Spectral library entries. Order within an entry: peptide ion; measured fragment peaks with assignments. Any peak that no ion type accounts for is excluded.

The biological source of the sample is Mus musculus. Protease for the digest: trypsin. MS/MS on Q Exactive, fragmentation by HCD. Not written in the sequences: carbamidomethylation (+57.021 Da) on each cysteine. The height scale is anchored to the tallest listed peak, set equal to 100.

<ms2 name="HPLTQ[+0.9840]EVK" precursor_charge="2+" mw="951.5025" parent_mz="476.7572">
<MZ>70.0654 72.0810 74.0603 84.0808 86.0966 102.0549 110.0710 129.1016 130.0856 147.1120 235.1182 246.1805 330.1910 467.7521 570.2753 578.2900 605.3120 679.3405 689.3223 707.3324 718.3945 815.4476</MZ>
<int>24 22 6 27 13 6 100 39 20 25 15 16 7 11 10 5 9 4 9 8 11 15</int>
<label>"immonium P" "immonium V" "immonium T" "immonium K-NH3" "immonium L/I" "immonium E" "immonium H" "y1-H2O" "y1-NH3" "y1" "b2" "y2" "b3-H2O" "precursor-H2O++" "internal PLTQ[+0.9840]E" "b5" "y5" "a6" "b6-H2O" "b6" "y6" "y7"</label>
</ms2>
Conf.: 0.98

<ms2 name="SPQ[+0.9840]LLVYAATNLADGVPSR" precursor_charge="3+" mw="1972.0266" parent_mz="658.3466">
<MZ>136.0754 175.1184 185.0915 314.1341 340.1869 342.1767 359.2028 427.2181 515.2946 540.3012 630.3226 639.3701 701.3532 802.4394 814.4414 928.4882</MZ>
<int>41 24 19 17 20 24 53 14 100 18 66 28 69 13 12 14</int>
<label>"immonium Y" "y1" "b2" "b3" "internal PQ[+0.9840]L" "y3-NH3" "y3" "b4" "y5" "b5" "y6" "b6" "y7" "b7" "y8" "y9"</label>
</ms2>
Conf.: 0.98

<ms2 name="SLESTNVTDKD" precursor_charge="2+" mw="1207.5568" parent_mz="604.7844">
<MZ>84.0442 84.0810 86.0966 87.0556 102.0551 173.1278 201.1226 262.1397 377.1655 478.2117 691.3258 879.4022 947.4373 1008.4481</MZ>
<int>5 6 19 6 5 100 26 7 8 13 5 11 14 21</int>
<label>"immonium E-H2O" "immonium K-NH3" "immonium L/I" "immonium N" "immonium E" "a2" "b2" "y2" "y3" "y4" "y6" "y8" "b9" "y9"</label>
</ms2>
Conf.: 0.99